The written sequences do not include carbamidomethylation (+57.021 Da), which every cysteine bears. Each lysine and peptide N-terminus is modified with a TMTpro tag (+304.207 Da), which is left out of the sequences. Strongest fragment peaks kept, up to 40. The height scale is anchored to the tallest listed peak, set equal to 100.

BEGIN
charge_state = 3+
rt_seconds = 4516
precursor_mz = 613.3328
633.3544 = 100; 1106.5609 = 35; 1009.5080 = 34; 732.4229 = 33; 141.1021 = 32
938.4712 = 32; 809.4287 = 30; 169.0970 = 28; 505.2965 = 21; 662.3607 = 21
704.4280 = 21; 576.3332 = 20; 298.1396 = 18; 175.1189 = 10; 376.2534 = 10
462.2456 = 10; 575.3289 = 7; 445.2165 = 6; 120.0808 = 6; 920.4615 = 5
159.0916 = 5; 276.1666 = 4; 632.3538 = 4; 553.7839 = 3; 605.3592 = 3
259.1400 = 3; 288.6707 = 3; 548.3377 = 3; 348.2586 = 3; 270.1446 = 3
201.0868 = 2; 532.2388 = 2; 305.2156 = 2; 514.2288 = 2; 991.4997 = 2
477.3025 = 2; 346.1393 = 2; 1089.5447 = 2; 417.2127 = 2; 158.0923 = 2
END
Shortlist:
  AEAGVPAEFSIWTR	99%
Calculated mass: 1836.9695 Da
Error: +3.8 ppm
Explained intensity: 97%
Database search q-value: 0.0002
Organism: Homo sapiens
Order not fixed by the main ion series: none
Labelled peaks:
ion	m/z
y1	175.1189
y2	276.1666
y3	462.2456
y4	575.3289
y5	662.3607
y6	809.4287
y7	938.4712
y8	1009.5080
y9	1106.5609
y9^2	553.7839
b1	376.2534
b2	505.2965
b3	576.3332
b4	633.3544
b5	732.4229
y1-NH3	158.0923
y2-NH3	259.1400
y3-NH3	445.2165
y7-H2O	920.4615
y8-H2O	991.4997
y9-NH3	1089.5447
a1	348.2586
a2	477.3025
a3	548.3377
a4	605.3592
a5	704.4280
int(PA-CO)	141.1021
int(PA)	169.0970
int(EA)	201.0868
int(PAE)	298.1396
int(PAEFS)	532.2388
immonium F	120.0808
immonium W	159.0916
tag ion	305.2156

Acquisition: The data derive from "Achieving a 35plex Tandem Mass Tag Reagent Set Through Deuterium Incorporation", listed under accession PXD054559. Material from Homo sapiens was analysed. Digested with trypsin. Fragmented by HCD.